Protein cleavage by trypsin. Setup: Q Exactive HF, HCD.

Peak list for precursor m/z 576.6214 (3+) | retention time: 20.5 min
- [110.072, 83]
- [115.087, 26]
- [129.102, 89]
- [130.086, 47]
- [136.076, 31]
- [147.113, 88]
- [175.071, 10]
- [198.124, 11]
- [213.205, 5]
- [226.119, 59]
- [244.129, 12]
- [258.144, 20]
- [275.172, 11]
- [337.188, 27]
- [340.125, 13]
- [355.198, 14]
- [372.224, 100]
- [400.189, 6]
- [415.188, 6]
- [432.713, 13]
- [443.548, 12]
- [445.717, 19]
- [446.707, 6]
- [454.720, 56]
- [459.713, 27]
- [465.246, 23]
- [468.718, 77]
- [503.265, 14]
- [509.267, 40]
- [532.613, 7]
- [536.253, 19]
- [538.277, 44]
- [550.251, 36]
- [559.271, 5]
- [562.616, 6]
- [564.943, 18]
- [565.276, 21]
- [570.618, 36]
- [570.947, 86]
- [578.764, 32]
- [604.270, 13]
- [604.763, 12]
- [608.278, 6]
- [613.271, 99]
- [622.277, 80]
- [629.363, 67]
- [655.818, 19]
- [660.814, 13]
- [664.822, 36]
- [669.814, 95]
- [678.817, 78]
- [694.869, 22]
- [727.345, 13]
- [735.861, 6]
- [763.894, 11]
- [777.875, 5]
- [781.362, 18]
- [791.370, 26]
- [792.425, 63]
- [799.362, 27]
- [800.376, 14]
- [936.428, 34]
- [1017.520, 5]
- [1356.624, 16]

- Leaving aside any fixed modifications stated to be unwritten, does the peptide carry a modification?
  Nope.

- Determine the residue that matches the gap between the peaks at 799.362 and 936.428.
  A difference of 137.066 is observed; it matches histidine (H), residue mass 137.059.

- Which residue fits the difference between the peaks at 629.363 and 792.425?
  For a gap of 163.062, the match is tyrosine (Y), with residue mass 163.063.

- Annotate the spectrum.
  H immonium 110.072
y1-H2O 129.102
y1-NH3 130.086
Y immonium 136.076
y1 147.113
a2 175.071
PQ-CO internal 198.124
PQ internal 226.119
y2-NH3 258.144
y2 275.172
b3 340.125
y3-NH3 355.198
y3 372.224
b7^2 400.189
b8-H2O^2 459.713
y8^2 465.246
b8^2 468.718
y13^3 509.267
y14^3 538.277
b9^2 550.251
precursor-H2O^3 570.618
precursor-NH3^3 570.947
b10^2 578.764
b11-H2O^2 613.271
b11^2 622.277
y6 629.363
b12-H2O^2 669.814
b12^2 678.817
y12^2 694.869
b13^2 727.345
b7-H2O 781.362
b14^2 791.370
y7 792.425
b7 799.362
b8 936.428
b12 1356.624

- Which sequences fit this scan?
  DSHTRTTHYGSLPQK
Confidence: very high, 99%